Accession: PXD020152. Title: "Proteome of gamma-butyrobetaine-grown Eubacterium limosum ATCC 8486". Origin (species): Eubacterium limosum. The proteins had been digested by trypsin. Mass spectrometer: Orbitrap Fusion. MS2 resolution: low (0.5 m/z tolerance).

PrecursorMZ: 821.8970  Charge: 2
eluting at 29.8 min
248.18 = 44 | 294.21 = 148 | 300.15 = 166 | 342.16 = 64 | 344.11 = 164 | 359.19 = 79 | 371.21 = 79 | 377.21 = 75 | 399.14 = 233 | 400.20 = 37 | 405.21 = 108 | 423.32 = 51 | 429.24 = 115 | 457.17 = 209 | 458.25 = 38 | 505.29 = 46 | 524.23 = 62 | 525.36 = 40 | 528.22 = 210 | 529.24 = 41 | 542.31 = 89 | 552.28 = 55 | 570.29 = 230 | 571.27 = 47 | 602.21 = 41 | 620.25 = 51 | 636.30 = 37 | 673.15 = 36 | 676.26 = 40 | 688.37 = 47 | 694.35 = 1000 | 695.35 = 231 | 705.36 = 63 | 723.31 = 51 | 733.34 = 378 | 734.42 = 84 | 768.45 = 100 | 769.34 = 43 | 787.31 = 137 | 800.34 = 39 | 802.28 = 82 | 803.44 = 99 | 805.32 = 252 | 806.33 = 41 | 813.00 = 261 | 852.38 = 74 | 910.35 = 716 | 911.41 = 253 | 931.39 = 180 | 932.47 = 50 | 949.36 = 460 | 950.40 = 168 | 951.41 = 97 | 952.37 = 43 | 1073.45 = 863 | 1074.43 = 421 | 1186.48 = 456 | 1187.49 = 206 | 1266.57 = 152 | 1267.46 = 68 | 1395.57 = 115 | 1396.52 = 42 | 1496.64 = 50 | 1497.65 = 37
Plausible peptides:
* LDDILYSEPGYETK: firm, 99%
Modifications: none
Mass error: +1.3 ppm
Intensity explained: 80%
Bonds covered: 8 of 13
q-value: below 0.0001
Precursor neutral mass: 1641.779 Da
Labelled peaks: y2 at 248.18, b3 at 344.11, y3-H2O at 359.19, y3 at 377.21, a4 at 429.24, b4 at 457.17, b4 isotope at 458.25, y9-H2O 2+ at 528.22, a5 at 542.31, b5-H2O at 552.28, b5 at 570.29, b5 isotope at 571.27, y6-H2O at 676.26, y6 at 694.35, y6 isotope at 695.35, a6 at 705.36, b6 at 733.34, b6 isotope at 734.42, b7-H2O at 802.28, y7-H2O at 805.32, precursor-H2O 2+ at 813.00, y8 at 910.35, y8 isotope at 911.41, b8-H2O at 931.39, b8-H2O isotope at 932.47, b8 at 949.36, b8 isotope at 950.40, y9 at 1073.45, y9 isotope at 1074.43, y10 at 1186.48, y10 isotope at 1187.49, b11 at 1266.57, b11 isotope at 1267.46, b12 at 1395.57, b12 isotope at 1396.52, b13 at 1496.64, b13 isotope at 1497.65